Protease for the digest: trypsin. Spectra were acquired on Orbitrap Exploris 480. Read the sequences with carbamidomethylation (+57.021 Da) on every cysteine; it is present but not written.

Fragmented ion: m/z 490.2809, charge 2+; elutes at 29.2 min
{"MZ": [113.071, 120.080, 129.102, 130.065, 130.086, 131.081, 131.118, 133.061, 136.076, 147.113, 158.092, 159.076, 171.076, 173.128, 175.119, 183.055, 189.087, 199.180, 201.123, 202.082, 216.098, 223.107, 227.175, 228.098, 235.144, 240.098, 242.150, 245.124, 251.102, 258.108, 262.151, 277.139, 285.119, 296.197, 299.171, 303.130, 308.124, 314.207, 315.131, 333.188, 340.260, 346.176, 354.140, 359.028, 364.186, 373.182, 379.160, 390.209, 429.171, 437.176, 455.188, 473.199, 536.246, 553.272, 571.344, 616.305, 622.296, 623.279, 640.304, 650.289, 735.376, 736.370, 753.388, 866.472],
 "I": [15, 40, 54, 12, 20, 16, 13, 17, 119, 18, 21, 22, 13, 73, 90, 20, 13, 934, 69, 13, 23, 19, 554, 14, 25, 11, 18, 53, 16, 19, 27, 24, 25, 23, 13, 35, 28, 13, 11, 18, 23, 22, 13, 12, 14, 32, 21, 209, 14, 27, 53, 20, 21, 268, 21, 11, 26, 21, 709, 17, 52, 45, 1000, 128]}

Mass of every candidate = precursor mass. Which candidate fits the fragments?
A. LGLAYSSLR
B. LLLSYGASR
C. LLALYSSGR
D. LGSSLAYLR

LLLSYGASR (B). Matched b and y ion counts: 2 for A, 11 for B, 4 for C and 2 for D.

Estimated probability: 0.99
Marked peaks:
131.081 → internal AS-CO
136.076 → immonium Y
158.092 → y1-NH3
159.076 → internal AS
173.128 → internal LS-CO
175.119 → y1
199.180 → a2
201.123 → internal LS
216.098 → internal GAS
223.107 → internal SY-CO
227.175 → b2
245.124 → y2-NH3
251.102 → internal SY
262.151 → y2
277.139 → y5++
296.197 → internal LLS-H2O
308.124 → internal SYG
314.207 → internal LLS
333.188 → y3
340.260 → b3
346.176 → internal LSY-H2O
364.186 → internal LSY
373.182 → y4-NH3
379.160 → internal SYGA
390.209 → y4
536.246 → y5-NH3
553.272 → y5
622.296 → y6-H2O
623.279 → y6-NH3
640.304 → y6
735.376 → y7-H2O
753.388 → y7
866.472 → y8